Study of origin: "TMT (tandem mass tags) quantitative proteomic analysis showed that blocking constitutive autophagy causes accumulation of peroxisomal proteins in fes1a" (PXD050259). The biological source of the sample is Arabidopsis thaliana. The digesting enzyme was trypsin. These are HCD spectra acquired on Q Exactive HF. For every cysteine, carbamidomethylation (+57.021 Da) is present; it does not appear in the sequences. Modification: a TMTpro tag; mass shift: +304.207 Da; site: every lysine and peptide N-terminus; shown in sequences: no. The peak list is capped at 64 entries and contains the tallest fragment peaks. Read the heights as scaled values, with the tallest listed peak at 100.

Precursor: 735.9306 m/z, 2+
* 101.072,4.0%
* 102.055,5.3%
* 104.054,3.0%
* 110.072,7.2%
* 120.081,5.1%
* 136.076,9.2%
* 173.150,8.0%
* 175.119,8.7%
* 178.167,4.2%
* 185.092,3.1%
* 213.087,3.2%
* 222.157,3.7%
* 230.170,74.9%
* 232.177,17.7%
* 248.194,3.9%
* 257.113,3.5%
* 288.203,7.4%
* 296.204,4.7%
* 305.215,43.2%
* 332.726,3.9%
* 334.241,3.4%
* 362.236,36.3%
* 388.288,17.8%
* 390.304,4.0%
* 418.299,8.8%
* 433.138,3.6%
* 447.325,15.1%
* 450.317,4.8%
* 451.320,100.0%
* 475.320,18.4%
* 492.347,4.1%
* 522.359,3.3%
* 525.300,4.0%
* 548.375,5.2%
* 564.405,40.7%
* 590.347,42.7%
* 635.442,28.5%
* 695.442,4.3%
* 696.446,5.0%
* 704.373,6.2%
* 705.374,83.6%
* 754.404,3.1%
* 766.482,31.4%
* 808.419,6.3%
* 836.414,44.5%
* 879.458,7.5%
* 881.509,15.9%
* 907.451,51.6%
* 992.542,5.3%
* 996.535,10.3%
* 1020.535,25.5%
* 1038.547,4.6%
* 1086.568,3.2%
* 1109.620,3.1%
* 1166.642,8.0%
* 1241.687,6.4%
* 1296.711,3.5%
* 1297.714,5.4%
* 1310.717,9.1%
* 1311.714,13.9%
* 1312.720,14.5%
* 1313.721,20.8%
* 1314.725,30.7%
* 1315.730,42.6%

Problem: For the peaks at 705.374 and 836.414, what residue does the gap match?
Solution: A residue mass of 131.040, that of methionine (M), matches the observed gap of 131.040.

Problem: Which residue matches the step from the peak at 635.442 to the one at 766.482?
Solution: The spacing comes out at 131.040. That corresponds to methionine (M), residue mass 131.040.

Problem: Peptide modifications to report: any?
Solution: Nope.

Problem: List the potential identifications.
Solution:
* GIDDMALK: secure

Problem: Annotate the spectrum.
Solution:
- 104.05: imm(M)
- 305.22: intact tag
- 334.24: a1
- 362.24: b1
- 433.14: internal DDMA
- 447.33: a2
- 451.32: y1
- 475.32: b2
- 564.41: y2
- 590.35: b3
- 635.44: y3
- 705.37: b4
- 766.48: y4
- 808.42: a5
- 836.41: b5
- 879.46: a6
- 881.51: y5
- 907.45: b6
- 992.54: a7
- 996.54: y6
- 1020.54: b7
- 1109.62: y7

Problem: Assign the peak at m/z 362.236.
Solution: m/z 362.236 corresponds to b1, i.e. the first residue (G), charge 1+.

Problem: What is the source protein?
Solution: T-complex protein 1 subunit alpha (CCT1, P28769), residues 294 to 301 (not unique: other genes encoding it, 1).

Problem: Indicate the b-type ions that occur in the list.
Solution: b1, b2, b3, b4, b5, b6 and b7.

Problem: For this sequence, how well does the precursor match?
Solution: The calculated m/z is 735.9277, so the error is +3.9 ppm.